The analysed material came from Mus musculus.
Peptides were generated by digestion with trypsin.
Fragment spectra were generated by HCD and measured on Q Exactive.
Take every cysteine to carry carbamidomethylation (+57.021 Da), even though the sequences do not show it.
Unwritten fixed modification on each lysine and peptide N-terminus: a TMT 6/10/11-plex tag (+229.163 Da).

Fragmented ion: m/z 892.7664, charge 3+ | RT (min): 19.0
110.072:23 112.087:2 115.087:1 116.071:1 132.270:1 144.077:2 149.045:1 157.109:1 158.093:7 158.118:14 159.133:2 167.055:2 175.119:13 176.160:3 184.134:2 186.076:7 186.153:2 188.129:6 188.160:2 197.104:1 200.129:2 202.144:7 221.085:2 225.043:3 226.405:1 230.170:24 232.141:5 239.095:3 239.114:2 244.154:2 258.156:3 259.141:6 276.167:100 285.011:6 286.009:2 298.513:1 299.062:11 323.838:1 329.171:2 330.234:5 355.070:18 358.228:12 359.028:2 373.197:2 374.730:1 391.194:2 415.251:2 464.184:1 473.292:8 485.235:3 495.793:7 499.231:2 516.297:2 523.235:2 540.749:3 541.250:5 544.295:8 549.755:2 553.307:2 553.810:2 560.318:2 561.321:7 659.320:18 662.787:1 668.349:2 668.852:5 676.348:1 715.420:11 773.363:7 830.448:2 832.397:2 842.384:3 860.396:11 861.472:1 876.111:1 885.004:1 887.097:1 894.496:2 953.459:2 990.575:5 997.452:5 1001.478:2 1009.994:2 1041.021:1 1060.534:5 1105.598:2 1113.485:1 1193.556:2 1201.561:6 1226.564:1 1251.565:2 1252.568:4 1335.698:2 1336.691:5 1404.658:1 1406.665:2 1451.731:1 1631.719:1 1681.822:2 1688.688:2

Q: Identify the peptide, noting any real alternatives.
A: QGEDNSHTQDTEDLEKDTR (prob. 99%)

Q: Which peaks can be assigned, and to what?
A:
| m/z | ion |
|---|---|
| 110.072 | imm. H |
| 112.087 | imm. R-NH3 |
| 157.109 | y1-H2O |
| 158.093 | y1-NH3 |
| 175.119 | y1 |
| 230.170 | cleaved tag |
| 239.114 | HT internal |
| 258.156 | y2-H2O |
| 259.141 | y2-NH3 |
| 276.167 | y2 |
| 330.234 | a1 |
| 358.228 | b1 |
| 374.730 | y4(2+) |
| 391.194 | y3 |
| 415.251 | b2 |
| 473.292 | KD internal |
| 495.793 | y6(2+) |
| 499.231 | b7(2+) |
| 516.297 | a3 |
| 540.749 | b8-H2O(2+) |
| 544.295 | b3 |
| 549.755 | b8(2+) |
| 553.307 | y7(2+) |
| 553.810 | y7(2+) iso1 |
| 659.320 | b4 |
| 662.787 | b10-NH3(2+) |
| 668.349 | y9(2+) |
| 715.420 | DLEK internal |
| 773.363 | b5 |
| 832.397 | a6 |
| 842.384 | b6-H2O |
| 860.396 | b6 |
| 990.575 | y6 |
| 997.452 | b7 |
| 1105.598 | y7 |
| 1226.564 | b9 |
| 1335.698 | y9 |

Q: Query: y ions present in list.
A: y1, y2, y3, y4, y6, y7 and y9.

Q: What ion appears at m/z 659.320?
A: That's b4 at m/z 659.320, in other words the first 4 residues (QGED), charge 1+.

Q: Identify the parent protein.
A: Protein LYRIC (Mtdh, Q80WJ7), residues 449 to 467.

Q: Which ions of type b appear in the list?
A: b1, b2, b3, b4, b5, b6, b7, b8 and b9.